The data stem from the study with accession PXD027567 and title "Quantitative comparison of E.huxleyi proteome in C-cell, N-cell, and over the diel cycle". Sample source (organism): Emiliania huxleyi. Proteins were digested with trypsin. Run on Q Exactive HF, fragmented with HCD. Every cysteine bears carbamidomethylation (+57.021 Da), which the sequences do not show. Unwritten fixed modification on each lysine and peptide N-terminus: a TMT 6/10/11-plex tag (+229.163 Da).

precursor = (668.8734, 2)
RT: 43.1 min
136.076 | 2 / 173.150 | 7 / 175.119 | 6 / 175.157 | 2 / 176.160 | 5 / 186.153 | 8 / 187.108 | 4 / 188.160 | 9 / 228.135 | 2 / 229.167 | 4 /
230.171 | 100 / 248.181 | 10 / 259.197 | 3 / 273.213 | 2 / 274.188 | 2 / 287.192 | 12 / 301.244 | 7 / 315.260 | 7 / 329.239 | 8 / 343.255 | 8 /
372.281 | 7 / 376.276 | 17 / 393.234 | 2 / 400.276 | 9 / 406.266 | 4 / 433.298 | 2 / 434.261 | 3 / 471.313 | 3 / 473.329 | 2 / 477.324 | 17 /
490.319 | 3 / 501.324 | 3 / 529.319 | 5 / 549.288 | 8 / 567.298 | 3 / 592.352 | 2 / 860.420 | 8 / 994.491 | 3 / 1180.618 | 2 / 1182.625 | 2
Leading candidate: LGESEDTK 0.99
Mods: only the fixed ones; Calculated monoisotopic mass: 1335.7288 Da; Mass error: +2.6 ppm; Share of listed intensity explained: 59%; Bonds covered: 6 of 7; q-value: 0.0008; From protein: Aminotransferase class V domain-containing protein (EMIHUDRAFT_465919, R1DBB0); Position in protein: 402-409; Organism: Emiliania huxleyi; Order not shown by the fragments: S4-E5
Marked peaks: 376.276 = y1, 477.324 = y2, 592.352 = y3, 994.491 = y7, 343.255 = b1, 400.276 = b2, 529.319 = b3, 860.420 = b6, 315.260 = a1, 372.281 = a2, 501.324 = a3, 230.171 = intact tag